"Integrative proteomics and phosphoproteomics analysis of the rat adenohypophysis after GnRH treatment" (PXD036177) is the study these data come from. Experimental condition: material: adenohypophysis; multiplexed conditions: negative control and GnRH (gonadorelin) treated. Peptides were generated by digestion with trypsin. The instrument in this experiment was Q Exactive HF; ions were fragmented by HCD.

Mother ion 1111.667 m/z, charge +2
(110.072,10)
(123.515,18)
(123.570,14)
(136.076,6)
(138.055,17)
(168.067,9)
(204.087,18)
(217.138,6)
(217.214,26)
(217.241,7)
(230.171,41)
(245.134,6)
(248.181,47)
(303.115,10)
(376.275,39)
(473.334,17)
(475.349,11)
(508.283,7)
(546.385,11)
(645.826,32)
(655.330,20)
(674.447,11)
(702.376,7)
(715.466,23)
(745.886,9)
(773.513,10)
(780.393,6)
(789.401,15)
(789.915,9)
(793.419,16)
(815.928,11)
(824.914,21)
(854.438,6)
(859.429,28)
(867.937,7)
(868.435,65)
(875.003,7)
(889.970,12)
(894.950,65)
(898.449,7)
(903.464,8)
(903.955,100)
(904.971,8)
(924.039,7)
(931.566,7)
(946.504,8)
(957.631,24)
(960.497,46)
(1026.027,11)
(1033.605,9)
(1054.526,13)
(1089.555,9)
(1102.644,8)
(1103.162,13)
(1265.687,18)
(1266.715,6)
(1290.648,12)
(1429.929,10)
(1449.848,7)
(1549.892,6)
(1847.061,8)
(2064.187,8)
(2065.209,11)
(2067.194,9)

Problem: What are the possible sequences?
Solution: (+229.16)-MFGIDK(+229.16)DAIVQAVK(+229.16)
Confidence: 99%

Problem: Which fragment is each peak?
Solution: intact tag = 230.171, y1 = 376.275, y2 = 475.349, b2 = 508.283, y3 = 546.385, y4 = 674.447, y9++ = 715.466, y5 = 773.513, b5 = 793.419, b13++ = 924.039, y13++ = 931.566, y7 = 957.631, precursor-NH3++ = 1103.162, b7 = 1265.687, y9 = 1429.929, b9 = 1449.848, b13 = 1847.061

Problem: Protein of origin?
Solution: Transketolase (Tkt, P50137), residues 604 to 617.